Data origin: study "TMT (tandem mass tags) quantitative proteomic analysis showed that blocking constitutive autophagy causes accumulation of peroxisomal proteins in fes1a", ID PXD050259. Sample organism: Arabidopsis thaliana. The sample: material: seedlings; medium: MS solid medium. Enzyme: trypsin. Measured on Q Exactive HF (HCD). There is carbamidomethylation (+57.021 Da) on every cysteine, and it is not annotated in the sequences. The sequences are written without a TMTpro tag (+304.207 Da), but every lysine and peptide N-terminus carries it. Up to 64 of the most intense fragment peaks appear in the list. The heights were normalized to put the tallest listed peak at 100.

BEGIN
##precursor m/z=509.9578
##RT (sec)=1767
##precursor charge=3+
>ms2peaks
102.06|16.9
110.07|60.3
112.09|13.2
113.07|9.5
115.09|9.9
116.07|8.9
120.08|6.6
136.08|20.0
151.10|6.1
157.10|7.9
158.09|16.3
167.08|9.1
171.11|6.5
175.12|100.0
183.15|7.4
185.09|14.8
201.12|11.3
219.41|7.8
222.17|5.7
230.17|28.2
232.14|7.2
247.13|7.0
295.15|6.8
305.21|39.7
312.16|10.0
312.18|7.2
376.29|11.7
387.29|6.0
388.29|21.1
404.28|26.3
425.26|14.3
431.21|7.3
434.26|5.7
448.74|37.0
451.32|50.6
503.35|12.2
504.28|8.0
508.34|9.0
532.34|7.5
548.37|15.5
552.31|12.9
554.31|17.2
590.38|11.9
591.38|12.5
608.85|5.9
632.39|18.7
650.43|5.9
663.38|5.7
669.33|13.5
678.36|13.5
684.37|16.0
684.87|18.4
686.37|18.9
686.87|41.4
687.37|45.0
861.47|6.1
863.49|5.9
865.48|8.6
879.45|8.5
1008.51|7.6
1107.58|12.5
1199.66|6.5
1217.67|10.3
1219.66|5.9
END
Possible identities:
- VVEARDELHR | 0.99
Mods: only the fixed ones
Molecular formula: C59[13C]7H111N19[15N]2O20
Calculated monoisotopic mass: 1526.8490 Da
Error: +1.7 ppm
Share of listed intensity explained: 45%
Peak assignments:
m/z 175.12: y1+
m/z 312.18: y2+
m/z 425.26: y3+
m/z 554.31: y4+
m/z 669.33: y5+
m/z 448.74: y7++
m/z 404.28: b1+
m/z 503.35: b2+
m/z 632.39: b3+
m/z 552.31: b7++
m/z 608.85: b8++
m/z 158.09: y1-NH3+
m/z 295.15: y2-NH3+
m/z 879.45: y7-NH3+
m/z 1199.66: b8-NH3+
m/z 376.29: a1+
m/z 504.28: precursor-NH3+++
m/z 102.06: Imm-E
m/z 110.07: Imm-H
m/z 112.09: Imm-R-NH3
m/z 305.21: tag ion